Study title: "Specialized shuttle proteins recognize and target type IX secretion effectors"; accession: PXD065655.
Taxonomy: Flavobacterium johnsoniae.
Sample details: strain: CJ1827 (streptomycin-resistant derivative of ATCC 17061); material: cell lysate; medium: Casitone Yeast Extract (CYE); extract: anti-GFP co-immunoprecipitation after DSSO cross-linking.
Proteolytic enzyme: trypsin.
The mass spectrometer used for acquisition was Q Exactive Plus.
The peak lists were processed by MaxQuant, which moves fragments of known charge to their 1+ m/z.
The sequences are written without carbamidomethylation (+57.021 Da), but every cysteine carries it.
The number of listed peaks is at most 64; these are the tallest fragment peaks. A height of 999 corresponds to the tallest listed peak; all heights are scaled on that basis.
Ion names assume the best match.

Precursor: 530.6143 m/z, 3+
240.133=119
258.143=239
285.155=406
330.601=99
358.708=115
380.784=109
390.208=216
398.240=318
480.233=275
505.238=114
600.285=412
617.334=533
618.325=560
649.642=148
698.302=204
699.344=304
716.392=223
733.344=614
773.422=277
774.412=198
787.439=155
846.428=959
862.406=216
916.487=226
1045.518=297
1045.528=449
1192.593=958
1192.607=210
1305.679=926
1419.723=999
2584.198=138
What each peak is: 617.334 = y6 | 1045.518 = y10 | 1192.593 = y11 +F | 1305.679 = y12 +L | 787.439 = b6 | 258.143 = y2-NH3 | 390.208 = internal FLE
Rank 1: RQLFLEDADGGIQK (0.90)
Chemical formula: C69H112N20O23
Calculated mass: 1588.8209 Da
Matched intensity: 30%
From protein: Phosphoesterase, PA-phosphatase related (Fjoh_3046, A5FFF6)
Residues: 2-15
Measured neutral mass: 1588.821 Da
Order not shown by the fragments: R1-Q2, L5-E6, D7-A8, D9-K14